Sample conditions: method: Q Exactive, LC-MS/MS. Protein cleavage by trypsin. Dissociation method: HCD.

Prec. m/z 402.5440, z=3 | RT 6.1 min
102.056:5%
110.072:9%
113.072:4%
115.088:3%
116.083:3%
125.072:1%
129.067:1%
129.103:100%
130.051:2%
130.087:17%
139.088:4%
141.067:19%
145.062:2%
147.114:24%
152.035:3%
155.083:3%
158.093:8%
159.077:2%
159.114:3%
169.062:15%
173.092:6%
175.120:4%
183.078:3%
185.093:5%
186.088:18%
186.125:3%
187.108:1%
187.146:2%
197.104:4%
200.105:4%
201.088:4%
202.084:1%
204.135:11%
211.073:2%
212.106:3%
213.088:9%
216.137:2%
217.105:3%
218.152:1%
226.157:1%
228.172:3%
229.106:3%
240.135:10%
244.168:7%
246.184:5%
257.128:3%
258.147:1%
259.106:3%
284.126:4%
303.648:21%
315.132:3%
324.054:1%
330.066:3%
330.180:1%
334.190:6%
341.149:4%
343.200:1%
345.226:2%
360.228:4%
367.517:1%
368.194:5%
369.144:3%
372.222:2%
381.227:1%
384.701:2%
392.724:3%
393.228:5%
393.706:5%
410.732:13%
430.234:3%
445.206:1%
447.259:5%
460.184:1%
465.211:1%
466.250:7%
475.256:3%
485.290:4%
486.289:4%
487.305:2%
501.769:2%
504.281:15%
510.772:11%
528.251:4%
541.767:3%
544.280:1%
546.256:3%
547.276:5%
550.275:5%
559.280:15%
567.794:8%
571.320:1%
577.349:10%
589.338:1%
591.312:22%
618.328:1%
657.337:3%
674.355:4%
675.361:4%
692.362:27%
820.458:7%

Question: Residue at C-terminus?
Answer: Lysine, written K.

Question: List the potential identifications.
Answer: {"ANAEKTSGSNVK": 0.99}

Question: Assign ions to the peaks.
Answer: 129.103 y1-H2O, 692.362 y7, 147.114 y1, 591.312 y6, 186.088 b2, 130.087 y1-NH3, 169.062 b2-NH3, 504.281 y5, 559.280 y11-NH3^2+, 410.732 y8^2+, 510.772 y10^2+, 158.093 a2, 567.794 y11^2+, 466.250 y9-H2O^2+, 820.458 y8, 102.056 imm(E), 246.184 y2, 447.259 y4, 674.355 y7-H2O, 360.228 y3, 315.132 internal NAE, 259.106 internal GSN, 257.128 b3, 228.172 y2-H2O, 475.256 y9^2+, 369.144 b4-NH3, 430.234 y4-NH3, 501.769 y10-H2O^2+, 343.200 y3-NH3

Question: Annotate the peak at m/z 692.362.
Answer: That's y7 at m/z 692.362, in other words the last 7 residues (TSGSNVK), charge 1+.

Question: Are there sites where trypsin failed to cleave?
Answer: The enzyme failed to cut after K5, giving a count of 1.

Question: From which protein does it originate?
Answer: ATP synthase F(1) complex subunit epsilon, mitochondrial (ATP5F1E, P56381), residues 33 to 44.